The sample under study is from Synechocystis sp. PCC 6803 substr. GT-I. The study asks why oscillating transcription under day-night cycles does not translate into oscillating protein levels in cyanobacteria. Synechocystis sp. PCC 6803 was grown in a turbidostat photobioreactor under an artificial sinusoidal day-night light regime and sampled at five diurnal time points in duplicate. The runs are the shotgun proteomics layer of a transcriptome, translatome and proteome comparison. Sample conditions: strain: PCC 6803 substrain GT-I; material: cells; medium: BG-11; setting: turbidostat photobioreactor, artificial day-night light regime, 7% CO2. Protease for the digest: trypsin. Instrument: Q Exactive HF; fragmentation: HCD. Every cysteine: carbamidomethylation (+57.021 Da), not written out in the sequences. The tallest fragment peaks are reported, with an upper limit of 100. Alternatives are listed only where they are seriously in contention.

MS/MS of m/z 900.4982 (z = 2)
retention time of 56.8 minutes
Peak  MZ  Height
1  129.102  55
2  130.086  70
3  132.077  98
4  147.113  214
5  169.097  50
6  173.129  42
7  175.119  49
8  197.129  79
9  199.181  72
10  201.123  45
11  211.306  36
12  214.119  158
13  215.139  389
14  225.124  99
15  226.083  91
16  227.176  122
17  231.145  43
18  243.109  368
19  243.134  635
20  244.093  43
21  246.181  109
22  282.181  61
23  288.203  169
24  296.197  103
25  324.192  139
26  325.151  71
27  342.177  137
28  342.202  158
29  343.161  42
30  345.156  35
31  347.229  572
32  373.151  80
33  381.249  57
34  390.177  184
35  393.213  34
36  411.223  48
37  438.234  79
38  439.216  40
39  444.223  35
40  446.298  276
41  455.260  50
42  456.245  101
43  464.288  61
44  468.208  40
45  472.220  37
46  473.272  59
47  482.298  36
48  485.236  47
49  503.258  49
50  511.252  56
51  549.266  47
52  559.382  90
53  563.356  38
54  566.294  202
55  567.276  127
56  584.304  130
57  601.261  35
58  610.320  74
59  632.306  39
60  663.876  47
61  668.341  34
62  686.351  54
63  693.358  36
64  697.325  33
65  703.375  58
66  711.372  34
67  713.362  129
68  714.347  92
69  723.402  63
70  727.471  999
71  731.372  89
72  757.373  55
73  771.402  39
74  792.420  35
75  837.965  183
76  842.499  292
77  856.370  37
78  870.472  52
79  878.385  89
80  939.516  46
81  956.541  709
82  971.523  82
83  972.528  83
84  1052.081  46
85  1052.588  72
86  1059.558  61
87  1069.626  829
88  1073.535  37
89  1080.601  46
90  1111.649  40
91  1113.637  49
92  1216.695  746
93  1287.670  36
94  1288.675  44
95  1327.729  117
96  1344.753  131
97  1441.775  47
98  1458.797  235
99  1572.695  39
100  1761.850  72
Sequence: ELVNQFLNDPALVTVK
Estimated probability: 99%
Mods: none
Theoretical neutral mass: 1798.9829 Da
Bonds covered: 13 of 15
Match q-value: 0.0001
Matched peaks: 129.102 = y_1-H2O; 130.086 = y_1-NH3; 147.113 = y_1; 169.097 = internal-PA; 173.129 = internal-VT-CO; 201.123 = internal-VT; 214.119 = internal-VN; 215.139 = a_2; 225.124 = b_2-H2O; 243.109 = internal-NQ; 243.134 = b_2; 246.181 = y_2; 282.181 = internal-PAL; 324.192 = b_3-H2O; 342.177 = internal-VNQ; 342.202 = b_3; 343.161 = internal-LND; 347.229 = y_3; 381.249 = internal-PALV; 390.177 = internal-NQF; 438.234 = b_4-H2O; 439.216 = b_4-NH3; 446.298 = y_4; 455.260 = internal-LVNQ; 456.245 = b_4; 482.298 = internal-PALVT; 503.258 = internal-NQFL; 559.382 = y_5; 566.294 = b_5-H2O; 567.276 = b_5-NH3; 584.304 = b_5; 663.876 = y_12-H2O++; 703.375 = a_6; 713.362 = b_6-H2O; 714.347 = b_6-NH3; 727.471 = y_7; 731.372 = b_6; 842.499 = y_8; 939.516 = y_9-NH3; 956.541 = y_9; 1069.626 = y_10; 1073.535 = b_9; 1216.695 = y_11; 1327.729 = y_12-NH3; 1344.753 = y_12; 1441.775 = y_13-NH3; 1458.797 = y_13